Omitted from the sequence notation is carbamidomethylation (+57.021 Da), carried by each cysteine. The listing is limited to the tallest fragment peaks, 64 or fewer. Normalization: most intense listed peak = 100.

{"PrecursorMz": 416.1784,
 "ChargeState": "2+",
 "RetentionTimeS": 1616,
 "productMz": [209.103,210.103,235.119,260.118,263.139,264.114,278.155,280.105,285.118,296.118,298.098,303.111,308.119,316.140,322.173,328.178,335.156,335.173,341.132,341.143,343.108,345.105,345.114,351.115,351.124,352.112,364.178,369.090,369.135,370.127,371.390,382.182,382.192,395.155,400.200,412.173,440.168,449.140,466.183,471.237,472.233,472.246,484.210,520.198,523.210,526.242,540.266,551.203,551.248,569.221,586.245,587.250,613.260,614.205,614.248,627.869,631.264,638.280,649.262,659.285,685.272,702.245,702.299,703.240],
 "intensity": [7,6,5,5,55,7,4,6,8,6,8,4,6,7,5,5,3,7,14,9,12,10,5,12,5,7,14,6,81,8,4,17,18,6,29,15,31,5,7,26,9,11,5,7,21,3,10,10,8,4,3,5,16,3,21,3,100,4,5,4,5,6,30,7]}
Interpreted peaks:
263.14,y2
400.20,y3
471.24,y4
631.26,y5
316.14,y5 2+
702.30,y6
569.22,b5
343.11,b3-H2O
551.20,b5-H2O
303.11,ACA internal
369.14,CAH internal
First choice: EACAHPF (very strong, 99%)
Modifications: only the fixed ones; Chemical formula: C36H50N10O11S; Theoretical neutral mass: 830.3381 Da; Intensity explained: 45%; Bond coverage: 5 of 6; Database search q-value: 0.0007; Precursor neutral mass: 830.342 Da; Residues whose order the peaks leave open: P6-F7

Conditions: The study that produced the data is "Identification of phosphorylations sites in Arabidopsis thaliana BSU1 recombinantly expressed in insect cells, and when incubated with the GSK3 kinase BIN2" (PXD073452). Species: Arabidopsis thaliana. Protease: chymotrypsin.